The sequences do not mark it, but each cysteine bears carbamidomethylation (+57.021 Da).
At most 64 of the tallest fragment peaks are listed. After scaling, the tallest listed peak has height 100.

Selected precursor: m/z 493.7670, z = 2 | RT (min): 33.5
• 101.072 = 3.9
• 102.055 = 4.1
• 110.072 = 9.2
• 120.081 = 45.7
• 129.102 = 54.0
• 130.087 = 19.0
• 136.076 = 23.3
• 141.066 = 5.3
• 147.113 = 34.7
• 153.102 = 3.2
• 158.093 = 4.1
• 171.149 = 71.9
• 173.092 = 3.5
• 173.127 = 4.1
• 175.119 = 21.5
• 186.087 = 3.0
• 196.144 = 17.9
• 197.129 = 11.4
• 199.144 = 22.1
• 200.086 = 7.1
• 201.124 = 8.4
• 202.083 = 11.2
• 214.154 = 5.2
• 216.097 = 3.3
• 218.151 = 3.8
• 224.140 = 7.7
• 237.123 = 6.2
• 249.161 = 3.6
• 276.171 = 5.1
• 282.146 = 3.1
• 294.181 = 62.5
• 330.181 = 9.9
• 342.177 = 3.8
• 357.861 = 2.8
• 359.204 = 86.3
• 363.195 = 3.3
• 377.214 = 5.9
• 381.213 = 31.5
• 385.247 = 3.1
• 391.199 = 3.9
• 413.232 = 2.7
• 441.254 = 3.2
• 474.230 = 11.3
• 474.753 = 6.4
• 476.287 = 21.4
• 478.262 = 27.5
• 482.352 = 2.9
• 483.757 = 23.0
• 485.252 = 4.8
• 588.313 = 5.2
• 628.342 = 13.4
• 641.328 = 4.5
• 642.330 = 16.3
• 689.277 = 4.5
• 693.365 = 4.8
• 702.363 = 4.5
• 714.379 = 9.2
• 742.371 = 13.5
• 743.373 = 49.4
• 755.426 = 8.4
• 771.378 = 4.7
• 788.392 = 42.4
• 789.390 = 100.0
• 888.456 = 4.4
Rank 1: VVSNIDPSR
Posterior probability: 0.90
Mods: none | Elemental formula: C41H71N13O15 | Mass error: +0.2 ppm | Backbone bonds with an ion: 4 of 8 | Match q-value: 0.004 | Protein: Coiled-coil domain-containing protein lobo (lobo, Q4V516) | Protein's organism: Drosophila melanogaster | Residues whose order the peaks leave open: S3-I5, P7-S8
Interpreted peaks:
• 101.072 = 3.9 = unassigned
• 102.055 = 4.1 = unassigned
• 110.072 = 9.2 = unassigned
• 120.081 = 45.7 = unassigned
• 129.102 = 54.0 = unassigned
• 130.087 = 19.0 = unassigned
• 136.076 = 23.3 = unassigned
• 141.066 = 5.3 = unassigned
• 147.113 = 34.7 = unassigned
• 153.102 = 3.2 = unassigned
• 158.093 = 4.1 = y(1)-17
• 171.149 = 71.9 = a(2)
• 173.092 = 3.5 = unassigned
• 173.127 = 4.1 = unassigned
• 175.119 = 21.5 = y(1)
• 186.087 = 3.0 = unassigned
• 196.144 = 17.9 = unassigned
• 197.129 = 11.4 = unassigned
• 199.144 = 22.1 = b(2)
• 200.086 = 7.1 = unassigned
• 201.124 = 8.4 = unassigned
• 202.083 = 11.2 = unassigned
• 214.154 = 5.2 = unassigned
• 216.097 = 3.3 = unassigned
• 218.151 = 3.8 = unassigned
• 224.140 = 7.7 = unassigned
• 237.123 = 6.2 = unassigned
• 249.161 = 3.6 = unassigned
• 276.171 = 5.1 = unassigned
• 282.146 = 3.1 = unassigned
• 294.181 = 62.5 = unassigned
• 330.181 = 9.9 = unassigned
• 342.177 = 3.8 = y(3)-17
• 357.861 = 2.8 = unassigned
• 359.204 = 86.3 = y(3)
• 363.195 = 3.3 = unassigned
• 377.214 = 5.9 = unassigned
• 381.213 = 31.5 = unassigned
• 385.247 = 3.1 = unassigned
• 391.199 = 3.9 = unassigned
• 413.232 = 2.7 = unassigned
• 441.254 = 3.2 = unassigned
• 474.230 = 11.3 = y(4)
• 474.753 = 6.4 = unassigned
• 476.287 = 21.4 = unassigned
• 478.262 = 27.5 = unassigned
• 482.352 = 2.9 = unassigned
• 483.757 = 23.0 = unassigned
• 485.252 = 4.8 = p-17^2
• 588.313 = 5.2 = unassigned
• 628.342 = 13.4 = unassigned
• 641.328 = 4.5 = unassigned
• 642.330 = 16.3 = unassigned
• 689.277 = 4.5 = unassigned
• 693.365 = 4.8 = unassigned
• 702.363 = 4.5 = unassigned
• 714.379 = 9.2 = unassigned
• 742.371 = 13.5 = unassigned
• 743.373 = 49.4 = unassigned
• 755.426 = 8.4 = unassigned
• 771.378 = 4.7 = unassigned
• 788.392 = 42.4 = y(7)
• 789.390 = 100.0 = unassigned
• 888.456 = 4.4 = unassigned

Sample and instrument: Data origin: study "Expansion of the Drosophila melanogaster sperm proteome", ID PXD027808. Species: Drosophila melanogaster. Sample details: strain: w1118; material: sperm from seminal vesicles; time: 7 days old; medium: cornmeal medium. Digested with trypsin. Data acquired on Q Exactive.